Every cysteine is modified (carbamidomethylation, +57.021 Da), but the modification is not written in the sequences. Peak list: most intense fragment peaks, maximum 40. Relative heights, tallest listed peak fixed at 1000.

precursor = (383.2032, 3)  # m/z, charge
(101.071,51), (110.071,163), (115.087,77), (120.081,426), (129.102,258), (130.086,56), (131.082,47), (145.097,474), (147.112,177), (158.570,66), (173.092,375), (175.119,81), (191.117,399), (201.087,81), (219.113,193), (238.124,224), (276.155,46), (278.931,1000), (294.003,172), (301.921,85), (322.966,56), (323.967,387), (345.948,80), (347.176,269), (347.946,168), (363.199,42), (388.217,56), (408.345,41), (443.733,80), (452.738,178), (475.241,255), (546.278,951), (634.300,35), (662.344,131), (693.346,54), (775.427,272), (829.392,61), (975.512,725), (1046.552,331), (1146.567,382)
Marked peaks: y1 +K at 147.112; y2 +E at 276.155; y5 +TRE at 662.344; y6 +L at 775.427; y6^2 at 388.217; y7^2 +E at 452.738; y8 +A at 975.512; y9 +A at 1046.552; b2 +TA at 173.092; y1-H2O at 129.102; y1-NH3 at 130.086; y7-H2O^2 at 443.733; b7-H2O^2 at 363.199; a2 at 145.097
Likeliest peptide: TAAELTREEK
Certainty: firm
Mods: none
Molecular formula: C47H82N14O19
Monoisotopic mass: 1146.5881 Da
Precursor error: -0.3 ppm
Bonds covered: 7 of 9
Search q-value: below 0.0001
Source protein: dITP/XTP pyrophosphatase (rdgB, Q8XCU5)
Location: 168-177
Organism: Escherichia coli
Measured neutral mass: 1146.588 Da

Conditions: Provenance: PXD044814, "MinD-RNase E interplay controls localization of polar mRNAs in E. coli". The sample derives from Escherichia coli. Conditions of this sample: strain: chi1488 (minicell-producing); material: minicells (cell poles); extract: anti-GFP pull-down of MS2-GFP-bound RNA, on-bead tryptic digest. Cleavage enzyme: trypsin. Instrument: Q Exactive Plus. Fragment m/z values are singly charged equivalents where a charge could be assigned, and as recorded otherwise.